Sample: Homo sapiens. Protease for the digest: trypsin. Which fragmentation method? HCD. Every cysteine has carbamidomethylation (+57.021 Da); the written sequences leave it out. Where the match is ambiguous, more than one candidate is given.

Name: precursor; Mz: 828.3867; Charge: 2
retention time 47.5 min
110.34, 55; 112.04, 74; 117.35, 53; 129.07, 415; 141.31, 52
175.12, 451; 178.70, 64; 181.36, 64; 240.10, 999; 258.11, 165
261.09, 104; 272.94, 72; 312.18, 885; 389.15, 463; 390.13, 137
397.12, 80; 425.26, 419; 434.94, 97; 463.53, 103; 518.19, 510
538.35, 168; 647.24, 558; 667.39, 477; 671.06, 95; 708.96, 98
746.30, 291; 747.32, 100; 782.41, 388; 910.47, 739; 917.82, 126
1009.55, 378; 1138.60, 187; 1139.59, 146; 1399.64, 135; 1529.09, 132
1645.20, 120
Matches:
  [Acetyl]-SQMEEVQDELIHR	0.99
Modified residues: acetylation on the N-terminus | Formula: C68H110N20O26S | Theoretical neutral mass: 1654.7621 Da | Precursor error: -2.0 ppm | Matched intensity: 78% | Protein match: Epidermal growth factor receptor kinase substrate 8 (EPS8, Q12929) | Position in protein: 685-697 | Protein's organism: Homo sapiens | Precursor neutral mass: 1654.759 Da
Assignments: 175.12 is y1+, 240.10 is b2-H2O+, 258.11 is b2+, 261.09 is internal ME, 312.18 is y2+, 389.15 is b3+, 390.13 is internal MEE, 425.26 is y3+, 518.19 is b4+, 538.35 is y4+, 647.24 is b5+, 667.39 is y5+, 746.30 is b6+, 782.41 is y6+, 910.47 is y7+, 1009.55 is y8+, 1138.60 is y9+